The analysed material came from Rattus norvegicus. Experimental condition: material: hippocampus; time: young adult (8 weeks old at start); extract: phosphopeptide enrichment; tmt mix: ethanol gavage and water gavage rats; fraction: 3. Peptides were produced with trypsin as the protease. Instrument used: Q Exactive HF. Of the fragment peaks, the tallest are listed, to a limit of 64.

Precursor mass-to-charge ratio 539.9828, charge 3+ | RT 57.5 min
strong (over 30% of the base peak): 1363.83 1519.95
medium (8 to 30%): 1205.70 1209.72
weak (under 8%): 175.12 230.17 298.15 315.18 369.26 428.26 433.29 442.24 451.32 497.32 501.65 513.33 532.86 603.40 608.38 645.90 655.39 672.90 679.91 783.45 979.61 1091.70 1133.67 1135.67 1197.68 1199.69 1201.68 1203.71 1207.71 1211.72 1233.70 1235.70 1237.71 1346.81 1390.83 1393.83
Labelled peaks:
175.12,y1
315.18,y3-H3PO4
369.26,b1++
428.26,y4-H3PO4
433.29,b2++
603.40,b5++
655.39,y6-H3PO4
783.45,y7-H3PO4
979.61,b3
Likeliest peptide: (tmtpro)-K(tmtpro)QNLLAS(ph)R
Assignment confidence: fairly confident
Close rivals: n/a
PTMs: a TMTpro tag on the N-terminus, a TMTpro tag on K1 and phosphorylation on S7; Formula: C55[13C]14H123N16[15N]4O21P; Precursor error: +0.3 ppm; Source protein: Voltage-dependent P/Q-type calcium channel subunit alpha-1A (Cacna1a, P54282); Residues: 786-793; Species: Rattus norvegicus; Residues whose order the peaks leave open: A6-S7